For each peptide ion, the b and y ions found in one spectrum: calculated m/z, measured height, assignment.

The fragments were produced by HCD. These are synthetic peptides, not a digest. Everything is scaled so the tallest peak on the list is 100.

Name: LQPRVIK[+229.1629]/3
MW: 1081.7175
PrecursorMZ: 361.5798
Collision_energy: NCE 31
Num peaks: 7
242.150 4 b2
372.768 2 y4^2+
376.276 8 y1
421.295 100 y5^2+
485.324 12 y6^2+
489.360 4 y2
588.428 6 y3

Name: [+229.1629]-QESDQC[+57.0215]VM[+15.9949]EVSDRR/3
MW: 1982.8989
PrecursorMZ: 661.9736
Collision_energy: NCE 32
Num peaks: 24
166.114 100 y2^2+
175.119 9 y1
316.677 8 y5^2+
331.220 9 y2
358.229 4 b1
381.199 3 y6^2+
454.716 2 y7^2+
487.271 7 b2
533.279 2 y4
574.303 4 b3
584.266 1 y9^2+
632.347 1 y5
648.295 26 y10^2+
689.330 34 b4
749.325 4 y12^2+
761.390 2 y6
813.846 3 y13^2+
817.389 13 b5
905.401 8 b13^2+
908.425 1 y7
977.420 12 b6
1076.488 7 b7
1352.566 1 b9
1653.693 11 b12

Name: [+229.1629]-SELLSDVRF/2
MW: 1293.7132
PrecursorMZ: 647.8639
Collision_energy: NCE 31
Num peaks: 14
166.086 1 y1
317.202 2 b1
421.256 79 y3
446.245 5 b2
559.329 6 b3
565.324 9 b8^2+
623.315 1 y5
672.413 7 b4
736.399 2 y6
759.445 3 b5
849.483 3 y7
874.472 100 b6
973.540 4 b7
978.525 2 y8

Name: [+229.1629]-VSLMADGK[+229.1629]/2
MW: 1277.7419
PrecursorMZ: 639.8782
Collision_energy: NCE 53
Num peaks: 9
329.239 76 b1
376.276 12 y1
416.271 100 b2
433.297 43 y2
529.355 24 b3
548.324 6 y3
619.361 6 y4
660.395 6 b4
750.402 2 y5

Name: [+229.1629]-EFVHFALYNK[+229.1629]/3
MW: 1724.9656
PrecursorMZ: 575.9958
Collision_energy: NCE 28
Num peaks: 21
327.195 1 y3^2+
371.708 60 b4^2+
376.276 11 y1
383.737 1 y4^2+
445.242 50 b5^2+
480.761 100 b6^2+
490.319 36 y2
492.789 3 y6^2+
506.281 3 b2
537.303 49 b7^2+
561.319 3 y7^2+
605.350 24 b3
618.834 9 b8^2+
653.382 56 y3
675.856 4 b9^2+
742.409 16 b4
766.466 29 y4
837.503 24 y5
889.477 1 b5
960.514 2 b6
984.572 7 y6

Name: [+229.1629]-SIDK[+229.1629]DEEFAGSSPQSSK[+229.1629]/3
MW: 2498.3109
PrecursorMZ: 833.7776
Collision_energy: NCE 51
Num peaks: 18
317.202 90 b1
376.276 49 y1
430.286 25 b2
451.789 3 b4^2+
463.308 36 y2
509.303 42 b5^2+
545.313 100 b3
550.340 51 y3
573.824 20 b6^2+
638.345 19 b7^2+
678.398 12 y4
711.879 7 b8^2+
747.398 3 b9^2+
775.451 20 y5
862.483 15 y6
1017.598 10 b5
1146.641 5 b6
1275.683 4 b7

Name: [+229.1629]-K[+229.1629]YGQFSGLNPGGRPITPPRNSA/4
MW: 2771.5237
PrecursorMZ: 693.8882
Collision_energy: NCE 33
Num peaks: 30
177.087 4 y2
294.218 9 b1^2+
321.172 2 y6^2+
375.749 6 b2^2+
404.260 9 b3^2+
447.231 2 y4
468.289 22 b4^2+
476.764 3 y9^2+
541.824 15 b5^2+
585.340 13 b6^2+
587.428 2 b1
607.677 100 b13^3+
611.836 3 y12^2+
613.850 21 b7^2+
641.337 18 y6
660.363 20 y13^2+
670.392 28 b8^2+
677.723 4 b15^3+
711.405 33 b16^3+
717.384 10 y14^2+
727.414 58 b9^2+
742.384 11 y7
802.437 11 y16^2+
804.451 4 b11^2+
832.962 6 b12^2+
845.953 14 y17^2+
919.487 12 y18^2+
952.521 44 y9
1012.027 5 y20^2+
1093.559 6 y21^2+

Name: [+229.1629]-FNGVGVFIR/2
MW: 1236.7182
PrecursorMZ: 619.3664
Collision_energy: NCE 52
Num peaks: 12
175.119 100 y1
288.203 9 y2
377.239 29 b1
435.271 7 y3
491.282 26 b2
548.303 70 b3
591.361 6 y5
647.371 36 b4
704.393 74 b5
747.451 3 y7
803.461 5 b6
861.494 2 y8

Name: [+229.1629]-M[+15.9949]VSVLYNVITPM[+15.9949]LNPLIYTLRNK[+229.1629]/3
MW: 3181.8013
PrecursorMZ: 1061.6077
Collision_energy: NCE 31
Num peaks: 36
376.276 19 y1
377.206 15 b1
476.274 12 b2
490.319 3 y2
512.311 5 y6^2+
563.306 13 b3
646.420 4 y3
662.374 29 b4
673.922 36 y9^2+
730.943 15 y10^2+
775.459 52 b5
787.485 7 y11^2+
860.552 6 y5
909.529 100 y13^2+
938.522 28 b6
960.053 50 y14^2+
1016.595 35 y15^2+
1023.615 27 y6
1052.565 50 b7
1066.129 11 y16^2+
1123.151 18 y17^2+
1136.699 12 y7
1151.633 39 b8
1204.682 25 y18^2+
1249.783 6 y8
1261.224 17 y19^2+
1264.717 33 b9
1346.836 50 y9
1354.275 11 y21^2+
1365.765 45 b10
1403.809 6 y22^2+
1404.274 5 b22^2+
1460.879 17 y10
1573.963 6 y11
1818.051 15 y13
1919.099 5 y14

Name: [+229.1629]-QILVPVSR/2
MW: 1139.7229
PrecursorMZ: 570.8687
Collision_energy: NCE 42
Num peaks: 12
175.119 85 y1
262.151 13 y2
358.229 100 b1
361.219 2 y3
458.272 54 y4
471.313 84 b2
557.341 13 y5
584.397 96 b3
670.425 16 y6
683.465 51 b4
783.509 16 y7
879.586 1 b6